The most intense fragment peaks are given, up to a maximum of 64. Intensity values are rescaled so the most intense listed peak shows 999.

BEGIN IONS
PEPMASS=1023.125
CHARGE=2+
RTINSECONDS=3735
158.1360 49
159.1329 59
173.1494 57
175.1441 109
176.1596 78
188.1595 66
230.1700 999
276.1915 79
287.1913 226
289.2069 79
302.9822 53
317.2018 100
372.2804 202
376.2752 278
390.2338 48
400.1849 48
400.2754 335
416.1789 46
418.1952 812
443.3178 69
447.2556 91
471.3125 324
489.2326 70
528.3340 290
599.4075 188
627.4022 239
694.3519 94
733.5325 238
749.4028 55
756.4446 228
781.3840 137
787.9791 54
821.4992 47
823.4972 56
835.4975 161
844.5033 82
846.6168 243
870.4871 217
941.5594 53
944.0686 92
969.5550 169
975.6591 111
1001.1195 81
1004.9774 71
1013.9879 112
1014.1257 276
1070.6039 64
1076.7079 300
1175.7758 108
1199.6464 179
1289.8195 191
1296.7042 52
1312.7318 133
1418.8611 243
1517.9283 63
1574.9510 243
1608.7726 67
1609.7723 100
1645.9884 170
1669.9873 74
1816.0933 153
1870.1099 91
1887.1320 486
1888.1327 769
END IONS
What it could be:
1. [TMT6plex]-GLAGVENVTELK[TMT6plex]K[TMT6plex], probability 99%
Theoretical neutral mass: 2044.2501 Da | Stretches of unproven order: none
Peaks accounted for: tag ion = 230.1700, b(1) = 287.1913, a(2) = 372.2804, y(1) = 376.2752, GVEN internal = 400.1849, b(2) = 400.2754, a(3) = 443.3178, b(3) = 471.3125, b(4) = 528.3340, a(5) = 599.4075, b(5) = 627.4022, y(2) = 733.5325, b(6) = 756.4446, y(10)^2 = 787.9791, y(11)^2 = 823.4972, b(12)^2 = 835.4975, y(3) = 846.6168, b(7) = 870.4871, a(8) = 941.5594, b(8) = 969.5550, y(4) = 975.6591, prec-18^2 = 1014.1257, b(9) = 1070.6039, y(5) = 1076.7079, y(6) = 1175.7758, b(10) = 1199.6464, y(7) = 1289.8195, b(11) = 1312.7318, y(8) = 1418.8611, y(9) = 1517.9283, y(10) = 1574.9510, y(11) = 1645.9884, b(12) = 1669.9873

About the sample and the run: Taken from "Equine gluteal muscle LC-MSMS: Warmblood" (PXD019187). Material from Equus caballus was analysed. Conditions of this sample: strain: Warmblood; material: gluteus medius muscle; mixed groups: myofibrillar myopathy and control horses in one TMT10 set; extract: RIPA buffer protein extract, tryptic peptides. Digestion: trypsin. Instrument for these spectra: Q Exactive HF.